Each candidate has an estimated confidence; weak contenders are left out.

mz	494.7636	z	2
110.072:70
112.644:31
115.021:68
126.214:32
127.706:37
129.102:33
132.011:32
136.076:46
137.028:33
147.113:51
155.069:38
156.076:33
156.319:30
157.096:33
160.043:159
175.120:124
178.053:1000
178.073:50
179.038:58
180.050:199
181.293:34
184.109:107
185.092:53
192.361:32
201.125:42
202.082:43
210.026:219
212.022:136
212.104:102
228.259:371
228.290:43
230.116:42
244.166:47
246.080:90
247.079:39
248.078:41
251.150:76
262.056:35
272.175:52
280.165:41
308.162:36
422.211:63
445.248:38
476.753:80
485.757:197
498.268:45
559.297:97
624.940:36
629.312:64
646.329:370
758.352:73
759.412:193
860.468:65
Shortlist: {"QTISNNGVR": "high"}
Elemental formula: C39H69N15O15
Calculated mass: 987.5098 Da
Mass error: +2.9 ppm
Explained intensity: 24%
Bond coverage: 6 of 8
Observed mass: 987.513 Da
Marked peaks:
m/z 175.120: y_1
m/z 212.104: b_2-H2O
m/z 230.116: b_2
m/z 445.248: y_4
m/z 485.757: parent-H2O++
m/z 559.297: y_5
m/z 646.329: y_6
m/z 759.412: y_7
m/z 860.468: y_8

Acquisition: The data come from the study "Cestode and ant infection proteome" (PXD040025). The sample was taken from Temnothorax nylanderi. The study asks how the cestode Anomotaenia brevis changes its ant intermediate host Temnothorax nylanderi, which lives longer and changes behaviour and colour when infected. Haemolymph proteomes of infected ants and uninfected ants were compared to find parasite-secreted proteins and shifts in host proteins. Digestion protease: trypsin. The instrument was Q Exactive HF, and the fragmentation method was HCD.